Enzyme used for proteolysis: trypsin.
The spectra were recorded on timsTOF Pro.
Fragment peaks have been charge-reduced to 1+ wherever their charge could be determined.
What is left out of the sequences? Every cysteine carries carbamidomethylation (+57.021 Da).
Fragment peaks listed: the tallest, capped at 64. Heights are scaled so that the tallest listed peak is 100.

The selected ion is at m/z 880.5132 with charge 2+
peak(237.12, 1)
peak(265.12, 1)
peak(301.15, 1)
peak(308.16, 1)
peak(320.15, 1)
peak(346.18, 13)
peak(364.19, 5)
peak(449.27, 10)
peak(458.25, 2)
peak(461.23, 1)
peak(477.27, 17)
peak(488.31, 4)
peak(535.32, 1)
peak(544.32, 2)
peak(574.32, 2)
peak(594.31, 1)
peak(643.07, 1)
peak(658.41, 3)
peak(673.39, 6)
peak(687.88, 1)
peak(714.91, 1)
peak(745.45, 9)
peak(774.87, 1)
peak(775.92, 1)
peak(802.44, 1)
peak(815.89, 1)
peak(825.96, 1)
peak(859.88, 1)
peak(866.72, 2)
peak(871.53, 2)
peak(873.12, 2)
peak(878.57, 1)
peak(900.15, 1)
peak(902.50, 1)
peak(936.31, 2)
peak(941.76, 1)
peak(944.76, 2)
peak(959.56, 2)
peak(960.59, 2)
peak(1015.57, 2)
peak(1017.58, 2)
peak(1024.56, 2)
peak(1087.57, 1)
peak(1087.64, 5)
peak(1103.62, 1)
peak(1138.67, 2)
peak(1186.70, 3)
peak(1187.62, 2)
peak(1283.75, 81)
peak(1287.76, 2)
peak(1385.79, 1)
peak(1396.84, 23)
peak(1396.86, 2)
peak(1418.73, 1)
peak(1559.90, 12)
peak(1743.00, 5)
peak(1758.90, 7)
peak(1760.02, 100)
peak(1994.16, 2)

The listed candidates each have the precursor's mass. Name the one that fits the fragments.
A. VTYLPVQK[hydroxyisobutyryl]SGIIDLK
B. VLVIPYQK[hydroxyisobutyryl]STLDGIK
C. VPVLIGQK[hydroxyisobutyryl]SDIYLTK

Answer: A
For the b and y ions, the match counts are 16 for A, 0 for B and 0 for C.

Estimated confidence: good
Peak identities: 346.18 b3-H2O, 364.19 b3, 449.27 a4, 477.27 b4, 488.31 y4, 535.32 y9-H2O^2, 544.32 y9^2, 574.32 b5, 658.41 y6, 673.39 b6, 745.45 y7, 959.56 y8, 1015.57 b8, 1087.64 y9, 1186.70 y10, 1283.75 y11, 1385.79 b12, 1396.84 y12, 1559.90 y13, 1760.02 p